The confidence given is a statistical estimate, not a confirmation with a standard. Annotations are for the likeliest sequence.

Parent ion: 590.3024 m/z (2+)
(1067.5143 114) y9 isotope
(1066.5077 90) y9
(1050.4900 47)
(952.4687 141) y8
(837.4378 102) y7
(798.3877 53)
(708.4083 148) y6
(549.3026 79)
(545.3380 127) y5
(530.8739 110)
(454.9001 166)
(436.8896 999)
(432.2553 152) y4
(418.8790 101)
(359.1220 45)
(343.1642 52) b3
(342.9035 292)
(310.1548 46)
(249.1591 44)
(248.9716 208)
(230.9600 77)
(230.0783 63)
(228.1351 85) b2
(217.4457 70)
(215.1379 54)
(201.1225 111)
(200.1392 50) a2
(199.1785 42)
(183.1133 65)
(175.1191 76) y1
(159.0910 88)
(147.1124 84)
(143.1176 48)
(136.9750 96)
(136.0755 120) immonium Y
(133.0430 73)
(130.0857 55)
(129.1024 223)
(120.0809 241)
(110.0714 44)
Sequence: INDEYISLGR
P(correct): 99%
Chemical formula: C51H82N14O18
Calculated monoisotopic mass: 1178.5932 Da
Error: -2.5 ppm
Intensity explained: 26%
Taxon: Anncaliia algerae
Order taken from the database: S7-G9

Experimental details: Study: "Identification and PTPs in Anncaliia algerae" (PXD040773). Sample: Anncaliia algerae. Conditions of this sample: material: purified polar tubes from germinated spores; extract: total extract: 2.5% SDS with 100 mM DTT. Digestion was done with trypsin. Instrument: Q Exactive HF; fragmentation: HCD.